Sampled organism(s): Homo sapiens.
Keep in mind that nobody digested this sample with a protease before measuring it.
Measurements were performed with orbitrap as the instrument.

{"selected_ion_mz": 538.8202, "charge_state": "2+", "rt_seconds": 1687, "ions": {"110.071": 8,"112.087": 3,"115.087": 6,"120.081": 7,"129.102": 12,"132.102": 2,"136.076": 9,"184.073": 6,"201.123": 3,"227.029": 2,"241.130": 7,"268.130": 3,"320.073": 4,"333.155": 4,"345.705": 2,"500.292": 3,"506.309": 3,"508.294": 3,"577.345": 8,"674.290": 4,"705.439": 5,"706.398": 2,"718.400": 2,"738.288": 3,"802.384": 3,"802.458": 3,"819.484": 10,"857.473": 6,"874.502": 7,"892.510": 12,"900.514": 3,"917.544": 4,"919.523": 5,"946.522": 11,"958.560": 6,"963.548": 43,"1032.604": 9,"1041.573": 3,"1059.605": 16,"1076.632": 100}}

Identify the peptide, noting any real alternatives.
TRNKAFRAL - 99%

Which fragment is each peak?
imm R-NH3 at 112.09, imm F at 120.08, y1 at 132.10, b2-NH3 at 241.13, b4 at 500.29, y4 at 506.31, y5 at 577.35, y6 at 705.44, b6 at 718.40, y7-NH3 at 802.46, y7 at 819.48, b7-NH3 at 857.47, b7 at 874.50, y8-NH3 at 958.56, parent at 1076.63

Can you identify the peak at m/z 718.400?
The signal at m/z 718.400 is annotated b6: the first 6 residues (TRNKAF), charge 1+.

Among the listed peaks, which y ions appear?
y1, y4, y5, y6 and y7.

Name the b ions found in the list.
b4, b6 and b7.